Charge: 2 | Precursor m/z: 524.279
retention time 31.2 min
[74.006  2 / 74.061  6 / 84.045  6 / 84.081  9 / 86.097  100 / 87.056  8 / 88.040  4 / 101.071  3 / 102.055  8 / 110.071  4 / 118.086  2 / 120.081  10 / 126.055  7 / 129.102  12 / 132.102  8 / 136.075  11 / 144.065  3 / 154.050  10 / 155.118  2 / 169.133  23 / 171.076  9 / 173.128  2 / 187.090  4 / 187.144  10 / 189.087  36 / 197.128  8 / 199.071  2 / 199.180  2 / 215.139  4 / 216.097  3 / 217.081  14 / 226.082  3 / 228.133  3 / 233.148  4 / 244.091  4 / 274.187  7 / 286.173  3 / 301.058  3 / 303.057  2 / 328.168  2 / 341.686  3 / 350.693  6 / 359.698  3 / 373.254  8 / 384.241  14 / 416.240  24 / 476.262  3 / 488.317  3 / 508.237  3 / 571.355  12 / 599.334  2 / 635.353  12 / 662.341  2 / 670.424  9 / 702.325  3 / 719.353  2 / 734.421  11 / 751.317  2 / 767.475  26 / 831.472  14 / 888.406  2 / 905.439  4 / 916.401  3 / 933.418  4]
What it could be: {"SEPVM[+15.9949]RVTL": "99%"}
Chemical formula: C44H78N12O15S
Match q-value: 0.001
Organism: Homo sapiens
Precursor neutral mass: 1046.543 Da
Order taken from the database: S1-E2, R6-V7
Annotation:
[74.006  2 n/a / 74.061  6 imm. T / 84.045  6 imm. E-H2O / 84.081  9 n/a / 86.097  100 imm. L/I / 87.056  8 n/a / 88.040  4 n/a / 101.071  3 n/a / 102.055  8 imm. E / 110.071  4 n/a / 118.086  2 n/a / 120.081  10 n/a / 126.055  7 n/a / 129.102  12 n/a / 132.102  8 y1 / 136.075  11 n/a / 144.065  3 n/a / 154.050  10 n/a / 155.118  2 n/a / 169.133  23 internal PV-CO / 171.076  9 n/a / 173.128  2 n/a / 187.090  4 n/a / 187.144  10 n/a / 189.087  36 a2 / 197.128  8 internal PV / 199.071  2 b2-H2O / 199.180  2 n/a / 215.139  4 y2-H2O / 216.097  3 n/a / 217.081  14 b2 / 226.082  3 n/a / 228.133  3 n/a / 233.148  4 y2 / 244.091  4 n/a / 274.187  7 n/a / 286.173  3 n/a / 301.058  3 n/a / 303.057  2 n/a / 328.168  2 n/a / 341.686  3 n/a / 350.693  6 n/a / 359.698  3 n/a / 373.254  8 n/a / 384.241  14 y7-CH4SO++ / 416.240  24 y7++ / 476.262  3 n/a / 488.317  3 y4 / 508.237  3 n/a / 571.355  12 y5-CH4SO / 599.334  2 internal PVM[+15.9949]RV / 635.353  12 y5 / 662.341  2 n/a / 670.424  9 y6-CH4SO / 702.325  3 n/a / 719.353  2 n/a / 734.421  11 y6 / 751.317  2 n/a / 767.475  26 y7-CH4SO / 831.472  14 y7 / 888.406  2 n/a / 905.439  4 n/a / 916.401  3 n/a / 933.418  4 n/a]

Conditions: Sample from Homo sapiens. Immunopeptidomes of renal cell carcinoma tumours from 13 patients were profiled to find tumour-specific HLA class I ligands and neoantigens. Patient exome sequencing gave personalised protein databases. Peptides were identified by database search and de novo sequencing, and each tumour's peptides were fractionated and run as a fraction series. Sample details: material: kidney tumour tissue; clinical group: renal cell carcinoma; extract: HLA class I immunopeptides (W6/32 immunoprecipitation); fraction: 4. There was no protease digestion in this experiment. Mass spectrometer used: Q Exactive HF.